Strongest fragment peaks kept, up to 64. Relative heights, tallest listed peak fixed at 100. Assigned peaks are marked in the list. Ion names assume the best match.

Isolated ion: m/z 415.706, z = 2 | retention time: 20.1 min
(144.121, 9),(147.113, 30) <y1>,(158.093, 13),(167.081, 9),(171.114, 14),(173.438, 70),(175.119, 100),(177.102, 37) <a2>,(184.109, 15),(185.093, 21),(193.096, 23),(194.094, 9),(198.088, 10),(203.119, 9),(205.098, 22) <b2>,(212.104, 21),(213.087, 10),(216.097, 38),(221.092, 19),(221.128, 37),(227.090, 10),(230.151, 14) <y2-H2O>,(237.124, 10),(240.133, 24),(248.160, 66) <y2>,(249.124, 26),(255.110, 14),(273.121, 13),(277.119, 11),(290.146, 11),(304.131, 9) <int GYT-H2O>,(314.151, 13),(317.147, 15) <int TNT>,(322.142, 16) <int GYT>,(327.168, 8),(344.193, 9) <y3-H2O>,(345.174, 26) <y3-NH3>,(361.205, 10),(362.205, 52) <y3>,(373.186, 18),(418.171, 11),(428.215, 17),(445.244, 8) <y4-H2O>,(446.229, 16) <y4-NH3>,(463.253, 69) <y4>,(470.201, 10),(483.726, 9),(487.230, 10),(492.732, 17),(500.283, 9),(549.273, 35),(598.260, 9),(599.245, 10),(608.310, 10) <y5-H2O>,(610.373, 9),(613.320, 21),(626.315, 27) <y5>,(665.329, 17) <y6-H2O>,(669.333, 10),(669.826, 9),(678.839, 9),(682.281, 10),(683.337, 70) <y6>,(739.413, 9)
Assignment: FGYTNTK
Match confidence: 0.99
Modifications: none
Molecular formula: C38H55N9O12
Share of listed intensity explained: 39%
Bonds covered: 6 of 6
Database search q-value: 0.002
Protein: Coenzyme A disulfide reductase (CoA-disulfide reductase) (CoADR) (CD630_17970, Q187A7)
Location: 520-526
Species: Clostridioides difficile
Observed mass: 829.397 Da
Order taken from the database: none

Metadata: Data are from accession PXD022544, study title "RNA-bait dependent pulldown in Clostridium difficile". The sample was taken from Clostridioides difficile 630. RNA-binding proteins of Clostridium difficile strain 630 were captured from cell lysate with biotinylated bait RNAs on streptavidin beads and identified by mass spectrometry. Sample details: strain: 630; material: cell lysate; extract: RNA-bait pull-down eluate (streptavidin beads). Digestion protease: trypsin. The fragmentation method was HCD, and the measurements were made on Orbitrap Fusion.